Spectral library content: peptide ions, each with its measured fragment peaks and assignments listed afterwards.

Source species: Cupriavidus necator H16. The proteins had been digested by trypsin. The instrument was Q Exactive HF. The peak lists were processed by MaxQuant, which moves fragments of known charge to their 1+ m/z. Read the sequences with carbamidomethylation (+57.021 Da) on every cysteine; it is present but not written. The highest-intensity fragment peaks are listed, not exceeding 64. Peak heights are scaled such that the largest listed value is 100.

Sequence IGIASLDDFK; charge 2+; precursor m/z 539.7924
pico 105.450 intens. 18
pico 113.322 intens. 16
pico 120.081 intens. 61 <imm F>
pico 129.102 intens. 69 <y1-H2O>
pico 143.118 intens. 47 <a2>
pico 144.903 intens. 19
pico 147.114 intens. 31 <y1>
pico 171.114 intens. 59 <b2>
pico 181.098 intens. 35
pico 210.716 intens. 100
pico 260.198 intens. 20
pico 262.572 intens. 23
pico 280.166 intens. 24
pico 294.182 intens. 53 <y2>
pico 409.209 intens. 28 <y3>
pico 724.350 intens. 28 <y6>
pico 795.383 intens. 39 <y7>
pico 965.500 intens. 46 <y9>
Posterior probability: 99%

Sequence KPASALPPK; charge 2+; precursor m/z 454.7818
pico 101.108 intens. 17 <a1>
pico 111.092 intens. 6
pico 125.665 intens. 4
pico 129.103 intens. 70 <y1-H2O>
pico 130.086 intens. 9 <y1-NH3>
pico 141.103 intens. 11 <int(PA-CO)>
pico 147.113 intens. 12 <y1>
pico 169.097 intens. 9 <int(PA)>
pico 210.276 intens. 5
pico 212.140 intens. 20
pico 226.157 intens. 18 <b2>
pico 244.166 intens. 58 <y2>
pico 253.021 intens. 6
pico 256.131 intens. 6 <int(PAS)>
pico 323.208 intens. 9 <y3-H2O>
pico 327.165 intens. 21 <int(PASA)>
pico 341.219 intens. 100 <y3>
pico 412.253 intens. 7
pico 440.252 intens. 10 <int(PASAL)>
pico 551.324 intens. 7 <b6-NH3>
pico 568.346 intens. 50 <b6>
pico 612.378 intens. 6 <y6>
pico 665.397 intens. 5 <b7>
pico 683.402 intens. 7
pico 780.463 intens. 31 <y8>
Posterior probability: 99%

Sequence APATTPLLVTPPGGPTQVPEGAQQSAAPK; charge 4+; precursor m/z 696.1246
pico 101.071 intens. 26 <imm Q>
pico 129.066 intens. 13 <int(GA)>
pico 129.103 intens. 20 <y1-H2O>
pico 130.087 intens. 7 <y1-NH3>
pico 141.103 intens. 12 <a2>
pico 147.113 intens. 14 <y1>
pico 155.081 intens. 6 <int(PG)>
pico 169.097 intens. 20 <b2>
pico 171.113 intens. 12 <int(TP-CO)>
pico 173.129 intens. 10 <int(VT-CO)>
pico 181.096 intens. 6 <int(TP-H2O)>
pico 183.113 intens. 14 <int(VT-H2O)>
pico 199.108 intens. 29 <int(TP)>
pico 201.123 intens. 16 <int(VT)>
pico 210.187 intens. 17
pico 211.144 intens. 11 <int(PL)>
pico 226.155 intens. 12 <y2-H2O>
pico 227.103 intens. 24 <int(PE)>
pico 229.119 intens. 6
pico 244.165 intens. 68 <y2>
pico 252.135 intens. 24 <int(PPG)>
pico 257.125 intens. 7 <int(QQ)>
pico 282.180 intens. 6
pico 284.124 intens. 16 <int(PEG)>
pico 309.155 intens. 23 <int(PPGG)>
pico 315.202 intens. 17 <y3>
pico 324.228 intens. 11 <int(PLL)>
pico 327.167 intens. 18 <int(PTQ)>
pico 335.171 intens. 6
pico 341.181 intens. 6 <b4>
pico 353.182 intens. 6 <int(TPPG)>
pico 355.161 intens. 7 <int(PEGA)>
pico 371.189 intens. 10 <int(PATT)>
pico 392.194 intens. 6
pico 406.209 intens. 7 <int(PPGGP)>
pico 410.204 intens. 6 <int(PGGPT)>
pico 424.221 intens. 16 <b5-H2O>
pico 442.232 intens. 14 <b5>
pico 473.271 intens. 11 <y5>
pico 483.220 intens. 7 <int(PEGAQ)>
pico 489.246 intens. 22
pico 507.258 intens. 8 <int(PPGGPT)>
pico 524.279 intens. 19
pico 538.264 intens. 7 <int(PGGPTQ)>
pico 601.325 intens. 10 <y6>
pico 617.303 intens. 12
pico 635.315 intens. 54
pico 652.366 intens. 22 <b7>
pico 706.384 intens. 14
pico 729.386 intens. 10 <y7>
pico 734.382 intens. 32
pico 736.365 intens. 6
pico 747.437 intens. 7 <b8-H2O>
pico 750.382 intens. 14
pico 765.450 intens. 31 <b8>
pico 840.382 intens. 17
pico 851.426 intens. 9 <y18-H2O(2+)>
pico 857.449 intens. 23 <y9>
pico 864.523 intens. 20 <b9>
pico 947.555 intens. 14 <b10-H2O>
pico 965.562 intens. 8 <b10>
pico 986.485 intens. 12 <y10>
pico 1083.546 intens. 100 <y11>
pico 1085.542 intens. 8
Posterior probability: 99%